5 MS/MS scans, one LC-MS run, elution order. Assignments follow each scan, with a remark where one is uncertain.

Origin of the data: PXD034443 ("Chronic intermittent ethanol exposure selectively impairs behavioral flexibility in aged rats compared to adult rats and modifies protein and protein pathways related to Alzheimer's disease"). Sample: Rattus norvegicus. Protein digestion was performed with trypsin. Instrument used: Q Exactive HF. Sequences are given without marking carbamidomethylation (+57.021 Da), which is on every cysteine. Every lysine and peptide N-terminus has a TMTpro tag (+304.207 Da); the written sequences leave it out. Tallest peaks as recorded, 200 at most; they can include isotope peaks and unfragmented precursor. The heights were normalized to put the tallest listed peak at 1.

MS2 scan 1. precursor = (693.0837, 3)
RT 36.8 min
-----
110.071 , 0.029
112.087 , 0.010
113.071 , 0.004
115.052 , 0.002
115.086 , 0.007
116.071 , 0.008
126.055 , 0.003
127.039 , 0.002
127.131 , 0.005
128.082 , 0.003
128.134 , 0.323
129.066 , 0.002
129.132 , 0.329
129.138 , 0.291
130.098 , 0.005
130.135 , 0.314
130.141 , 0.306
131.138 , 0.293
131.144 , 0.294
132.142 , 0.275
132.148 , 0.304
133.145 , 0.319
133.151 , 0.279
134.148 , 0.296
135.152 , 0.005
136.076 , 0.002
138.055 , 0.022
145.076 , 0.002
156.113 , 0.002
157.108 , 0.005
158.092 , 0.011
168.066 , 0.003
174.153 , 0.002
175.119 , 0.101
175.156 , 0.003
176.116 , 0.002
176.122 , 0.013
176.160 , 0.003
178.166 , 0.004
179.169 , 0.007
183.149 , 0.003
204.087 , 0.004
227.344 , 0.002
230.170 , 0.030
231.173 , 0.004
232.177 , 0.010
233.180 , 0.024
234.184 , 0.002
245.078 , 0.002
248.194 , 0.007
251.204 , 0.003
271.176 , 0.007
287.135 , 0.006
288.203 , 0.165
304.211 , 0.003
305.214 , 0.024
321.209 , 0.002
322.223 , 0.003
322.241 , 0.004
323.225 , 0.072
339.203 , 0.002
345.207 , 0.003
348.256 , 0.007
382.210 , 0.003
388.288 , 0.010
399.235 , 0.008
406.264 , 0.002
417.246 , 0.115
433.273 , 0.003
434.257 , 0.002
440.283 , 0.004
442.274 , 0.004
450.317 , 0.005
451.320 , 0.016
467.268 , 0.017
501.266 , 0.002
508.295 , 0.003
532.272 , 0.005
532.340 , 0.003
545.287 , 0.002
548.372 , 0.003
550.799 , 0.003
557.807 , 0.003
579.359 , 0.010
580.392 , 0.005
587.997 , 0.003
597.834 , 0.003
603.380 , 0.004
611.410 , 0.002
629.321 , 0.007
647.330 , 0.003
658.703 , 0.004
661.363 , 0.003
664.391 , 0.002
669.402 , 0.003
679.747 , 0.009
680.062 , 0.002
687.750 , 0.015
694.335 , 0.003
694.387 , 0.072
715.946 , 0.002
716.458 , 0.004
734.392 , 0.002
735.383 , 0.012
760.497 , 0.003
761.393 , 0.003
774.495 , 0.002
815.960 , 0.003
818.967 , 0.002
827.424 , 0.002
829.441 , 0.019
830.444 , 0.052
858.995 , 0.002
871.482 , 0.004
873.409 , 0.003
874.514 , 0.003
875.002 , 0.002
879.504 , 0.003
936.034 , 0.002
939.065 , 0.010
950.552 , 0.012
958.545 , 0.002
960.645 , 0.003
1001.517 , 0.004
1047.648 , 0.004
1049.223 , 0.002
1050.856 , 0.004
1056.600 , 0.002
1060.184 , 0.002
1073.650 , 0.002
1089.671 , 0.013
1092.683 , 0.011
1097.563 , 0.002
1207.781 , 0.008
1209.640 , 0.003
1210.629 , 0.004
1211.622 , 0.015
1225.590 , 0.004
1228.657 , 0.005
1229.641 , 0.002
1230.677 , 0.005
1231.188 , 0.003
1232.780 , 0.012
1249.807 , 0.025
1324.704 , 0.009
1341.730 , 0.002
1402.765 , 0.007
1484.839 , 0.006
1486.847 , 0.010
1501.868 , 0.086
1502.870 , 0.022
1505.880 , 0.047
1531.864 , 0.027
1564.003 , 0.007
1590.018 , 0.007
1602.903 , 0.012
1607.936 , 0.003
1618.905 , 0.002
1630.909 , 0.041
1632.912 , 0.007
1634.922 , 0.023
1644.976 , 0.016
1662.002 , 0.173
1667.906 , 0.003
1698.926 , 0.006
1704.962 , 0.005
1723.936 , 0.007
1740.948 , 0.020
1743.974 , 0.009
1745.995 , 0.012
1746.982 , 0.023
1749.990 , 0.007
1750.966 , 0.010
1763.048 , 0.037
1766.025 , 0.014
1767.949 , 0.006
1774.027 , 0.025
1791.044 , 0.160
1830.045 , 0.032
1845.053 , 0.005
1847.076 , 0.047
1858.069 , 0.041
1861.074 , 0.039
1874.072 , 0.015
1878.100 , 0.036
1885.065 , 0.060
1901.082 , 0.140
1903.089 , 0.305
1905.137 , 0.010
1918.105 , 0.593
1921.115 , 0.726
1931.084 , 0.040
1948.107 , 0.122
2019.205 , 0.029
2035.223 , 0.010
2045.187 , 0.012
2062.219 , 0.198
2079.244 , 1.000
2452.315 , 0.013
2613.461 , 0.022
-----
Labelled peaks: no assignments
Match: none found

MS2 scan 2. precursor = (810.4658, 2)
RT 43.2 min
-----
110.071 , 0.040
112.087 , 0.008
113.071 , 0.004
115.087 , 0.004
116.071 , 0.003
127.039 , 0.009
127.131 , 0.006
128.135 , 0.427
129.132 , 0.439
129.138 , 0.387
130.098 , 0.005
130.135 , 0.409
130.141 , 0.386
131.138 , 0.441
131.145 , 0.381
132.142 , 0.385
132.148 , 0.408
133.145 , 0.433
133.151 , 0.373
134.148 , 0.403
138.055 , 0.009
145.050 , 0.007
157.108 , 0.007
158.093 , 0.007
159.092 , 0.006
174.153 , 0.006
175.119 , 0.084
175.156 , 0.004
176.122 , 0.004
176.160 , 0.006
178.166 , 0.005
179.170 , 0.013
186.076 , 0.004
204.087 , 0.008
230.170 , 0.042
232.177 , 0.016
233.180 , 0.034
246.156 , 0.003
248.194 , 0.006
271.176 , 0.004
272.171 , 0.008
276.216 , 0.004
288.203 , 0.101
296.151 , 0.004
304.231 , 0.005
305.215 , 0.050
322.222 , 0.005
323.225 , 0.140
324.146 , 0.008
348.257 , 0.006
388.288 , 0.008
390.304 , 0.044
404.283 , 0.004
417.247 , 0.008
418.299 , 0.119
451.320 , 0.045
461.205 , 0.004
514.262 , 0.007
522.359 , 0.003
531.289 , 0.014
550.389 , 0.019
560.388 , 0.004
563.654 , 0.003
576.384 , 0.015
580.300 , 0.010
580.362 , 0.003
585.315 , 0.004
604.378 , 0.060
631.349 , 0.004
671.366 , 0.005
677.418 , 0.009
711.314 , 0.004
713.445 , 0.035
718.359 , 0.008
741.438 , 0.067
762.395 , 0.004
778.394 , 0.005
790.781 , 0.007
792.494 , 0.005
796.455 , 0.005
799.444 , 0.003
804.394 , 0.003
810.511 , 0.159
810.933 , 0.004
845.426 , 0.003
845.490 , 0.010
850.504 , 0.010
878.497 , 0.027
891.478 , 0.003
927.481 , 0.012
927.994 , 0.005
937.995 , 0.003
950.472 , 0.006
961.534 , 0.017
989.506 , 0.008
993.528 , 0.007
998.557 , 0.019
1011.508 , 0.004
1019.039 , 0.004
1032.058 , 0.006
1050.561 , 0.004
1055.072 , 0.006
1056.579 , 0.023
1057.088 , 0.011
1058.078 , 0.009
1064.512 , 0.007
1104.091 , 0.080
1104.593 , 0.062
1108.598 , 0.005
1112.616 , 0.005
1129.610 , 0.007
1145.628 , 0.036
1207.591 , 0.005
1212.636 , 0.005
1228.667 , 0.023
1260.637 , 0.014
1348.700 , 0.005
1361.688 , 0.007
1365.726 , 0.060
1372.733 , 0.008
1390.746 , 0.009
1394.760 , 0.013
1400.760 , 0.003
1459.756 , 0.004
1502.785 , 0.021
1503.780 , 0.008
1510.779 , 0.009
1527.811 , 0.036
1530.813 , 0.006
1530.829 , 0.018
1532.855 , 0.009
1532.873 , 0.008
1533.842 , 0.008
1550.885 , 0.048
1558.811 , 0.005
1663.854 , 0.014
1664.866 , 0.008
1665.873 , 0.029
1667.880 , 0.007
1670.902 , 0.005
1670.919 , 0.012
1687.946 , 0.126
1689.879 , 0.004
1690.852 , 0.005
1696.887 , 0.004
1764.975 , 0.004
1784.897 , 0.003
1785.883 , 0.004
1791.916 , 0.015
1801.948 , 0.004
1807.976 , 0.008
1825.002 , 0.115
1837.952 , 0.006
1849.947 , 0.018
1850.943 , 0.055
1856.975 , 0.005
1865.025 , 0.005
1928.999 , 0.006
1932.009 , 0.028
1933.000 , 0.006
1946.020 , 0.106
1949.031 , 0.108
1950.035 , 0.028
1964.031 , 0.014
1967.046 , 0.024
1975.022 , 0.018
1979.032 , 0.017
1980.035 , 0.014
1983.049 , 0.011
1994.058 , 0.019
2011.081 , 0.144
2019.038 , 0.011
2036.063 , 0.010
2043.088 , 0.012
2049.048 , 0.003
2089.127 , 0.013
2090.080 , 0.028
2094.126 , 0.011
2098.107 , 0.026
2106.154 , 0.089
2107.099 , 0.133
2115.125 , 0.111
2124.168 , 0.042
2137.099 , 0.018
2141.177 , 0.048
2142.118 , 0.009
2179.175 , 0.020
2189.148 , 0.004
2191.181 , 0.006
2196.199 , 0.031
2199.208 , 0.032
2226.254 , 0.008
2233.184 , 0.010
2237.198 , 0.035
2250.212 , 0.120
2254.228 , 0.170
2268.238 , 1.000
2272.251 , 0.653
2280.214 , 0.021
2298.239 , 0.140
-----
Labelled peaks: no assignments
Match: none found

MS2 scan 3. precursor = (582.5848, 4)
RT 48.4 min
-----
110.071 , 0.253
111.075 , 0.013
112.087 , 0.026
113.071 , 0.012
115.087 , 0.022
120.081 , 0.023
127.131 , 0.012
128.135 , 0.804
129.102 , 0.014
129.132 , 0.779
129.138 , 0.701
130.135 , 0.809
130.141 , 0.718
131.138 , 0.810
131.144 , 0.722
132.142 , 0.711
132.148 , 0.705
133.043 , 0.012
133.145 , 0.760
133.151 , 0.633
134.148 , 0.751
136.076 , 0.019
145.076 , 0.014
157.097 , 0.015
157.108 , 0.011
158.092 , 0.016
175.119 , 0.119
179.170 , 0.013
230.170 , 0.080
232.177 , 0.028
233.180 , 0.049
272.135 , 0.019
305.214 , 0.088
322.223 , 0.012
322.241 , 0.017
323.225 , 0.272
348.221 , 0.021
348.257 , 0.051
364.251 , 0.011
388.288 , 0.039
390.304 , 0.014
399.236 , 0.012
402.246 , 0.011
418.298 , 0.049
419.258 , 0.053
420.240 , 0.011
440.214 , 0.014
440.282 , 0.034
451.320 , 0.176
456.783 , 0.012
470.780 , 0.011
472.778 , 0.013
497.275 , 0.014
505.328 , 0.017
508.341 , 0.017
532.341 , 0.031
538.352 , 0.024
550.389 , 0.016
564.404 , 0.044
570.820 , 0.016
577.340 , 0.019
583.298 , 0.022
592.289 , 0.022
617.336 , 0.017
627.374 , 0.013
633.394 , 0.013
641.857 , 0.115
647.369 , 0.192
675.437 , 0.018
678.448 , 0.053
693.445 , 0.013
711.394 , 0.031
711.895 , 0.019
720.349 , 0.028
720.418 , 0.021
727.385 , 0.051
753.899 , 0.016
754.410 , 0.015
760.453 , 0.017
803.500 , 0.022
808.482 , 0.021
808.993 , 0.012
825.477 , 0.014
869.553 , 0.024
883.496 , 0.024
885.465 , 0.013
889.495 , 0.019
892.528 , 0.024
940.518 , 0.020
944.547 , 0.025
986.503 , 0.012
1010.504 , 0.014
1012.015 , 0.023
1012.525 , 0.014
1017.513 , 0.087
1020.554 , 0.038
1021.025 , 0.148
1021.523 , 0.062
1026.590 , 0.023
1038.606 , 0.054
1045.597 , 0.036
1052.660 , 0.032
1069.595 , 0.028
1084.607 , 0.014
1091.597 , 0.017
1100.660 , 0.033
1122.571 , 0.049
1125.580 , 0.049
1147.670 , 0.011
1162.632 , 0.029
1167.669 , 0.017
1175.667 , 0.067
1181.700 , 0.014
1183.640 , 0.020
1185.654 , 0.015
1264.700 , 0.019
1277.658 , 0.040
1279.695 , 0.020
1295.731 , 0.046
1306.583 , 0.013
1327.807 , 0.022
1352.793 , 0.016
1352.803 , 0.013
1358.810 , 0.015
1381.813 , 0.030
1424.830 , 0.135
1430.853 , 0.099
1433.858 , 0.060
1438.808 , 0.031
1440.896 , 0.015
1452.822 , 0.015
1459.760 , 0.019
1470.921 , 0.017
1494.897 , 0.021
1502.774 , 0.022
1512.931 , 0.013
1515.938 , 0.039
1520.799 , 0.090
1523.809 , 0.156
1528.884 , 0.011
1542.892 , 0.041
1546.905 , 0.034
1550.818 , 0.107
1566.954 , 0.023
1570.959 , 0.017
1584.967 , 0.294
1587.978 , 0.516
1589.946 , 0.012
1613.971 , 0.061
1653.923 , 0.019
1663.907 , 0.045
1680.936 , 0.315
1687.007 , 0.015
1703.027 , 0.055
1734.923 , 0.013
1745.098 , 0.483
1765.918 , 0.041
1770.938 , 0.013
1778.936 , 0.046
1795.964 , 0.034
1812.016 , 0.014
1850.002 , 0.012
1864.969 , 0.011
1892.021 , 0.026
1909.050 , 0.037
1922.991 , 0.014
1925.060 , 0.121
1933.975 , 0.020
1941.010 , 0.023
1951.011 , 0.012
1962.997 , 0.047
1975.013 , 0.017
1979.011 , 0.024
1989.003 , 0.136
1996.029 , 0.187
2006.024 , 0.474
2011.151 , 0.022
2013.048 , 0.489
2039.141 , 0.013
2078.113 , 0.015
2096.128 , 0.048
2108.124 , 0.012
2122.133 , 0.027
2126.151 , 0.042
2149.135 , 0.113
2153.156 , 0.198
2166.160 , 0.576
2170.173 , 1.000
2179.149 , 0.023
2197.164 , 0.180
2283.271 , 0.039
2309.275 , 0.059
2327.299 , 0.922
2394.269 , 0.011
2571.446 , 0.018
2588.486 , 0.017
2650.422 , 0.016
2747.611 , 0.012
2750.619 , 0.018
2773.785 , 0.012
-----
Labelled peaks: no assignments
Match: unidentified

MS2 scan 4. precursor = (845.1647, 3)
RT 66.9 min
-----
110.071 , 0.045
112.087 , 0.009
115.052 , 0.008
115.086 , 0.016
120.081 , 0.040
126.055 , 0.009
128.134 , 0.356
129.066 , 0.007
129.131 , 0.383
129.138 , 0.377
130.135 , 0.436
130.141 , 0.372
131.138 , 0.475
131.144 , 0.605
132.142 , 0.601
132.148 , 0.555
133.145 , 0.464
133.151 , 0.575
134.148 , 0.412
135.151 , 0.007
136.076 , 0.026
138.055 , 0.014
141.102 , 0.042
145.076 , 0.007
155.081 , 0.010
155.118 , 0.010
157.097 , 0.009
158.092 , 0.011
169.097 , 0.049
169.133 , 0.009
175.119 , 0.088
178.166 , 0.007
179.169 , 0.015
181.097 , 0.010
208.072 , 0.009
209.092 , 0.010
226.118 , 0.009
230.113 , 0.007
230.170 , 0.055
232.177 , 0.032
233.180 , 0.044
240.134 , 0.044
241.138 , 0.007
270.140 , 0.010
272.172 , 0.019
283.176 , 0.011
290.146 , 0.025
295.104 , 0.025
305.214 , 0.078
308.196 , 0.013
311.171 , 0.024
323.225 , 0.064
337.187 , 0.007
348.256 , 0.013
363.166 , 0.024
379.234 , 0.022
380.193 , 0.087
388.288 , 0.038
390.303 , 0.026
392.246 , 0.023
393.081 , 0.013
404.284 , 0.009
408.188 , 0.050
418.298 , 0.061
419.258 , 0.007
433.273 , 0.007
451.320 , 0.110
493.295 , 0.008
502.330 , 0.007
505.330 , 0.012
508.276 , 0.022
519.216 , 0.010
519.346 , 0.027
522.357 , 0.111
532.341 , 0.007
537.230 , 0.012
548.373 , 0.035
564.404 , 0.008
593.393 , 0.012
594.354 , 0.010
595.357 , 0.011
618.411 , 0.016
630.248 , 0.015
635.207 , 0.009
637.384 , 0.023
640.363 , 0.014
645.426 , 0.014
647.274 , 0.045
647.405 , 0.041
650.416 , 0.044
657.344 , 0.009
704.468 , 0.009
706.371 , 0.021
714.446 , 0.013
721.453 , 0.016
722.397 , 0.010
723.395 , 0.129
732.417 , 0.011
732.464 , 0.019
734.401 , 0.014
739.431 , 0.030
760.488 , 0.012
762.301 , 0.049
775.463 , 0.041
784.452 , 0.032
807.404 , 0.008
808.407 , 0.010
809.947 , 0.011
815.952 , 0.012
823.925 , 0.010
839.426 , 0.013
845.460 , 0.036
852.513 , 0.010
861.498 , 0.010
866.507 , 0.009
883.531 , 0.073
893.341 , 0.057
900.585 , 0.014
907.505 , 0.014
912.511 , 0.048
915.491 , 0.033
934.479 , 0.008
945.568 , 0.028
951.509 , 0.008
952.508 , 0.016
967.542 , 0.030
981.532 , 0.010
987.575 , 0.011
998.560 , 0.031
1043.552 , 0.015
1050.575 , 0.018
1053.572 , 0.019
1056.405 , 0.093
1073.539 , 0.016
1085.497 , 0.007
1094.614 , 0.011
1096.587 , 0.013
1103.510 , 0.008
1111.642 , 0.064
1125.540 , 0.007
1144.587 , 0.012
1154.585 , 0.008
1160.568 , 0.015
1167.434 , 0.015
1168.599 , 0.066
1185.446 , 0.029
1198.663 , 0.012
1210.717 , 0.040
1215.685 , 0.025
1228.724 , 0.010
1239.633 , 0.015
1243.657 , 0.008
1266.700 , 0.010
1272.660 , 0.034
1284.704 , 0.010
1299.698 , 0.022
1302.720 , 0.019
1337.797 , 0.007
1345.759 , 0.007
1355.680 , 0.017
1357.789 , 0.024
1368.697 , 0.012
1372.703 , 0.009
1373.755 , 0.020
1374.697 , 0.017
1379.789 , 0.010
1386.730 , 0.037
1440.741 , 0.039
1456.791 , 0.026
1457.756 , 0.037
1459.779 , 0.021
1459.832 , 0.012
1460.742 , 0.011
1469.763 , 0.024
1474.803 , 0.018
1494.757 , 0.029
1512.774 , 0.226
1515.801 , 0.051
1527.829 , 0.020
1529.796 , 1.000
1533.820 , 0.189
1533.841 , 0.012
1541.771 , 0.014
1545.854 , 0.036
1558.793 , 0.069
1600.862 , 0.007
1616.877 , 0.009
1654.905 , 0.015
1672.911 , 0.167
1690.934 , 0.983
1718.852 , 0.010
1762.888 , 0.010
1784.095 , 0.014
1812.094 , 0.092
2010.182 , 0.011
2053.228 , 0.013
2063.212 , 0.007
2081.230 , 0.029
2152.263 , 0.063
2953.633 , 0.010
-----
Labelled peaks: no assignments
Match: unidentified

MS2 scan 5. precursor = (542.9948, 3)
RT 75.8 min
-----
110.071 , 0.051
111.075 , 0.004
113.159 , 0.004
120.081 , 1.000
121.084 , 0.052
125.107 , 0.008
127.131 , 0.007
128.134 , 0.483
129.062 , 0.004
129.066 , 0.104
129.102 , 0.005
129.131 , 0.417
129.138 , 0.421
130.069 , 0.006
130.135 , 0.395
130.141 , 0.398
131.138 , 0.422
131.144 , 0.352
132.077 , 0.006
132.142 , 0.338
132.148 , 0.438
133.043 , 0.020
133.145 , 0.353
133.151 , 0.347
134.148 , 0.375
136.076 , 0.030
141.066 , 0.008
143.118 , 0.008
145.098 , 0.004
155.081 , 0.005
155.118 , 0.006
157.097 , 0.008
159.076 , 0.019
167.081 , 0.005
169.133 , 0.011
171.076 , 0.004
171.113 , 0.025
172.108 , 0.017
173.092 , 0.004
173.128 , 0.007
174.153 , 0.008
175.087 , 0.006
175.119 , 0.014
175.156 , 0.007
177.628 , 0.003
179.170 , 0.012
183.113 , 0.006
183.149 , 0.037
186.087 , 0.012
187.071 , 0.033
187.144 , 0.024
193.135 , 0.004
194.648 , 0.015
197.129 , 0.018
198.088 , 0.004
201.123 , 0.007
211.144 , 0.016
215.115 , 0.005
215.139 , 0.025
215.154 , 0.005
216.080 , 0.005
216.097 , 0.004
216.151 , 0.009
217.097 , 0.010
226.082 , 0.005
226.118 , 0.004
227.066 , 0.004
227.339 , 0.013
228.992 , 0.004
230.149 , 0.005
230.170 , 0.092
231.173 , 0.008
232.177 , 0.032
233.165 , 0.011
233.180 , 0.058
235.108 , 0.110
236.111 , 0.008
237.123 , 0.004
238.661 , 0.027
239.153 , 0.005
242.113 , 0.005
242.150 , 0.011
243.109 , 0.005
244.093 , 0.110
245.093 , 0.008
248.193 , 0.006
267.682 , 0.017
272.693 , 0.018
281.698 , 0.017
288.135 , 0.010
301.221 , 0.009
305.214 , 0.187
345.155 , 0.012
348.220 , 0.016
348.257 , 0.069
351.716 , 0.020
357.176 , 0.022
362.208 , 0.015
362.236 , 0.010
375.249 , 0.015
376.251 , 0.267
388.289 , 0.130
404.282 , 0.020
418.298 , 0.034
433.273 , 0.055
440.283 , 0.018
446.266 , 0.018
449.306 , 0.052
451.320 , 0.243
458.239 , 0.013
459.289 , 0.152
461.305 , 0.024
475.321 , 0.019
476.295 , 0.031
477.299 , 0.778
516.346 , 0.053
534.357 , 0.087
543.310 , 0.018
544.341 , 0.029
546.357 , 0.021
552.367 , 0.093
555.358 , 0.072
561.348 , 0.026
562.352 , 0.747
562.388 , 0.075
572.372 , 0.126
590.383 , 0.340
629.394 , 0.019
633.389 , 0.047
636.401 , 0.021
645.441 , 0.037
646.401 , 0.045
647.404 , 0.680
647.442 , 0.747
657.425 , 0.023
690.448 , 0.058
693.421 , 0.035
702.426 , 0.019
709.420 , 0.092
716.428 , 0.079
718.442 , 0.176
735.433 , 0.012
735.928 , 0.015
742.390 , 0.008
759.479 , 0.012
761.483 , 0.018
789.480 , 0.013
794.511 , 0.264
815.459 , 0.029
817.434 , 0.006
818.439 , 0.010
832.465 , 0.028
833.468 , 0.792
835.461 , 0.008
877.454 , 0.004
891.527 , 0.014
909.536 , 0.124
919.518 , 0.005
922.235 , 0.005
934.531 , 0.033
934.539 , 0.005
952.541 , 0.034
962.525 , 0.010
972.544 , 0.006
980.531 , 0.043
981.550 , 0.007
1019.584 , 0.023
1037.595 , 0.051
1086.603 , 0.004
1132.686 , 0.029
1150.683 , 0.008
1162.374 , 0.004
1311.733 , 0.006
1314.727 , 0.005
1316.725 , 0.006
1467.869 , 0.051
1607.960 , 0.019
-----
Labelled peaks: no assignments
Match: no reliable match